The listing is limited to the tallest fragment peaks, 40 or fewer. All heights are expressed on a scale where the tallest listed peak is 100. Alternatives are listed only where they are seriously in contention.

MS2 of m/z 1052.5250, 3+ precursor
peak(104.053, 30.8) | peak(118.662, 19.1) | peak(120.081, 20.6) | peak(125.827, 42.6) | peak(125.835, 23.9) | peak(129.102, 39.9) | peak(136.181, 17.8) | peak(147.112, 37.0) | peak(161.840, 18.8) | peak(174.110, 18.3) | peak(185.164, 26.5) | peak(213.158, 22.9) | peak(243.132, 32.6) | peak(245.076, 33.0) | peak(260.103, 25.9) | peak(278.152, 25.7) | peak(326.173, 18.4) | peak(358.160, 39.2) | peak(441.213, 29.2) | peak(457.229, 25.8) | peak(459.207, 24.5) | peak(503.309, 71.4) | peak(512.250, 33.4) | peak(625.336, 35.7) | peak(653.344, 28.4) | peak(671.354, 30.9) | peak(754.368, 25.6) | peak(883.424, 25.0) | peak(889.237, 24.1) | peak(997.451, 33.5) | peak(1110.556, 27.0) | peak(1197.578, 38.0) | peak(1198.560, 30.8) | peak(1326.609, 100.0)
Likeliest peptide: VLDELTLSKTDLEMQIESLNEELAYMK (confidence 99%)
Modified residues: none | Formula: C137H227N31O49S2 | Theoretical neutral mass: 3154.5665 Da | Mass error: -4.2 ppm | Share of listed intensity explained: 72% | Cleavages seen: 14 of 26 | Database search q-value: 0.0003 | Species: Homo sapiens
Identified fragments:
mz,ion
104.05,imm(M)
129.10,y1-18
147.11,y1
185.16,a2
213.16,b2
243.13,internal EL
245.08,internal DE
260.10,internal MQ
278.15,y2
358.16,internal LDE
441.21,y3
457.23,b4
459.21,internal DELT
512.25,y4
625.34,y5
653.34,b6-18
671.35,b6
754.37,y6
883.42,y7
997.45,y8
1110.56,y9
1197.58,y10
1326.61,y11

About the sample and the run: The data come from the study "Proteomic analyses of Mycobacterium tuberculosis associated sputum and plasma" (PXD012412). Species listed for the study: Mycobacterium tuberculosis and Homo sapiens. The digest was prepared with trypsin. The mass spectrometer used was Q Exactive, with HCD as the fragmentation method.